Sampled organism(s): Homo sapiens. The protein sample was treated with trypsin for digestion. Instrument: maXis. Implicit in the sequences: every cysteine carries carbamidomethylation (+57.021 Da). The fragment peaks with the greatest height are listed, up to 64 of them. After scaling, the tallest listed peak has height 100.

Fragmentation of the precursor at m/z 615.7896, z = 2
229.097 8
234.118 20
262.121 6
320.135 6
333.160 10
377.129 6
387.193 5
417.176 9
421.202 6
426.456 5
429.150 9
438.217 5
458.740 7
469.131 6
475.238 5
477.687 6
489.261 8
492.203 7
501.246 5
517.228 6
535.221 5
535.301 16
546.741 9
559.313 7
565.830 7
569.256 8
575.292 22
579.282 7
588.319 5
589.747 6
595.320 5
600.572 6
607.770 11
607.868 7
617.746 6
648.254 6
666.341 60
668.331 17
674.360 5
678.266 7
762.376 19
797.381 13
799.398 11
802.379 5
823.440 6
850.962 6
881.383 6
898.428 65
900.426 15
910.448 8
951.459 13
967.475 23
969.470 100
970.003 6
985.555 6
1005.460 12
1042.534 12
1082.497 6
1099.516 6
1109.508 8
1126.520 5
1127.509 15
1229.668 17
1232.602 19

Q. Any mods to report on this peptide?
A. No modification to report.

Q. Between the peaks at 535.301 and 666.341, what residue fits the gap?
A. For a gap of 131.040, the match is methionine (M), with residue mass 131.040.

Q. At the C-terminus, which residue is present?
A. It is arginine (R).

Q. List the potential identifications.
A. NFATMMNFVR - 99%

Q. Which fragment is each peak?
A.
y(8): 969.470
y(7): 898.428
y(5): 666.341
y(4): 535.301
y(8)-H2O: 951.459
y(6): 797.381
b(3): 333.160
b(4)-NH3: 417.176
b(6)-H2O: 678.266
y(9)-NH3: 1099.516
b(2): 262.121

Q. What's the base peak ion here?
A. m/z 969.470 is y(8): the last 8 residues (ATMMNFVR), charge 1+.

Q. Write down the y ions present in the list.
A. y4, y5, y6, y7 and y8.

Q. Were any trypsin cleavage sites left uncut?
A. Zero.

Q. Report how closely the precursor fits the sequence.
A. -3.2 ppm, based on a calculated m/z of 615.7915.